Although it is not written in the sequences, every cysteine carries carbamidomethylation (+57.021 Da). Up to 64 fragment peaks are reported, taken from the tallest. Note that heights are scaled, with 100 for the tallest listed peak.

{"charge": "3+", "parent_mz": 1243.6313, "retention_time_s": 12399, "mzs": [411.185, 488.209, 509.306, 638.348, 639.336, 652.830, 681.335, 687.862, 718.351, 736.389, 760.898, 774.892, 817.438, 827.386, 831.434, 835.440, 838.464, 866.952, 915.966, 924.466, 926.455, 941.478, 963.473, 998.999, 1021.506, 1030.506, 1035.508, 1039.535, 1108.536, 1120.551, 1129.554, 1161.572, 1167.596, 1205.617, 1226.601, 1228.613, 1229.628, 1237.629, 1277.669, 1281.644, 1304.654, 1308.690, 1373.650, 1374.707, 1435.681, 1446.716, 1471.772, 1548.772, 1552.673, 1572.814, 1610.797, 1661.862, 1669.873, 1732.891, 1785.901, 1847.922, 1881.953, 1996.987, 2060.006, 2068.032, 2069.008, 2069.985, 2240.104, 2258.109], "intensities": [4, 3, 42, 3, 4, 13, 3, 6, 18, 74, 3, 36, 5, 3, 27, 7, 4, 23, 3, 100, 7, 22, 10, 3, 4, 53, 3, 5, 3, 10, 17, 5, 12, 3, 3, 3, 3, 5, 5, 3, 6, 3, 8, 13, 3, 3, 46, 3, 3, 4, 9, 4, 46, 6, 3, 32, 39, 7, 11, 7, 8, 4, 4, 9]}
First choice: DSERPEIVLQHMLIADPDPTPPPENVSLEPPAPK, 99%
Modifications: none
Chemical formula: C165H262N42O54S
Calculated mass: 3727.8767 Da
Share of listed intensity explained: 89%
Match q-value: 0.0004
Observed mass: 3727.872 Da
Assigned peaks:
  411.185 PDPT internal
  488.209 b(4)
  509.306 y(5)
  638.348 y(6)
  639.336 y(12)^2+
  652.830 b(11)^2+
  687.862 y(13)^2+
  718.351 b(12)^2+
  736.389 y(14)^2+
  774.892 b(13)^2+
  827.386 b(7)
  831.434 b(14)^2+
  835.440 y(16)^2+
  838.464 y(8)
  866.952 b(15)^2+
  924.466 b(16)^2+
  926.455 b(8)
  941.478 y(18)^2+
  998.999 y(19)^2+
  1021.506 b(18)-H2O^2+
  1030.506 b(18)^2+
  1039.535 b(9)
  1120.551 b(20)-H2O^2+
  1129.554 b(20)^2+
  1167.596 b(10)
  1226.601 b(22)^2+
  1237.629 precursor-H2O^3+
  1277.669 y(12)
  1281.644 y(24)^2+
  1304.654 b(11)
  1471.772 y(14)
  1548.772 b(13)
  1572.814 y(15)
  1610.797 b(29)^2+
  1661.862 b(14)
  1669.873 y(16)
  1732.891 b(15)
  1847.922 b(16)
  1881.953 y(18)
  1996.987 y(19)
  2060.006 b(18)
  2068.032 y(20)
  2240.104 b(20)-H2O
  2258.109 b(20)

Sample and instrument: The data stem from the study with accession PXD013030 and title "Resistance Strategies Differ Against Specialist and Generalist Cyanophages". Conditions of this sample: organism: Synechococcus; treatment: cyanophage infection. Digestion protease: trypsin. The measurements used Q Exactive as the mass spectrometer and HCD for fragmentation.